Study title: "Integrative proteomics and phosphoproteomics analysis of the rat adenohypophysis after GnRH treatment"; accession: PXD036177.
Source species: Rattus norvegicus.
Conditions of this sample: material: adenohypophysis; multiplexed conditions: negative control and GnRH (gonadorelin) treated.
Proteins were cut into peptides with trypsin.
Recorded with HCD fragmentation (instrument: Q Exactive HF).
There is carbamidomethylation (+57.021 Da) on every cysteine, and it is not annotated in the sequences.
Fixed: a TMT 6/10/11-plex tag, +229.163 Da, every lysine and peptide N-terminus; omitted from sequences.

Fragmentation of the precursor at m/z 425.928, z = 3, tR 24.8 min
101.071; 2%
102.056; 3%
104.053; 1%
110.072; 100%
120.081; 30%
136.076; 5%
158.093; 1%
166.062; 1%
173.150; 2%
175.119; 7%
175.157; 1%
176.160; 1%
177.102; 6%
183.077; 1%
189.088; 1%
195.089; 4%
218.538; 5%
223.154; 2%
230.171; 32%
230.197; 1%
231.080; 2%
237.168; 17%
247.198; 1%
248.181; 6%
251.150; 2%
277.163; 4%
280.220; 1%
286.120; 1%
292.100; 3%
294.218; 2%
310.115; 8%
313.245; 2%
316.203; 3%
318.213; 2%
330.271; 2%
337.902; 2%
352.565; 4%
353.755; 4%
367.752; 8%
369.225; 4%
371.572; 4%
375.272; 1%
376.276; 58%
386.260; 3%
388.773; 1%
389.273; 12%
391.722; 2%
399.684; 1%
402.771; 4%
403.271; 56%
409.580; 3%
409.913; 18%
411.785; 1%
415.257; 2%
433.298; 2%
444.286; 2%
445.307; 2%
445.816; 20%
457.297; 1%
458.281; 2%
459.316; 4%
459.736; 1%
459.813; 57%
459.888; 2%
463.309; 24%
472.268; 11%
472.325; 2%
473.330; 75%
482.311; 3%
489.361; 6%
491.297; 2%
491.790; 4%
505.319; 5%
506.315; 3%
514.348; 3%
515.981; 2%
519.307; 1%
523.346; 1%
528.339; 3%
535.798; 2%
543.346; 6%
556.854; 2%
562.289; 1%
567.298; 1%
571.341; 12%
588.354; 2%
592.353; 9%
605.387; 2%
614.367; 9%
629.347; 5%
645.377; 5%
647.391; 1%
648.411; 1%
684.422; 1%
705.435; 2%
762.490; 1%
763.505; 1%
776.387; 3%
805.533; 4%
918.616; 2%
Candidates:
1) GQGVLSEK (confidence 90%)
Modified residues: only the fixed ones
Formula: C50[13C]8H100N12[15N]2O17
Explained intensity: 18%
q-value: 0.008
Interpreted peaks:
101.07: imm. Q
102.06: imm. E
230.17: tag ion
376.28: y1
472.27: b3
505.32: y2
543.35: a4
571.34: b4
592.35: y3
684.42: b5
705.44: y4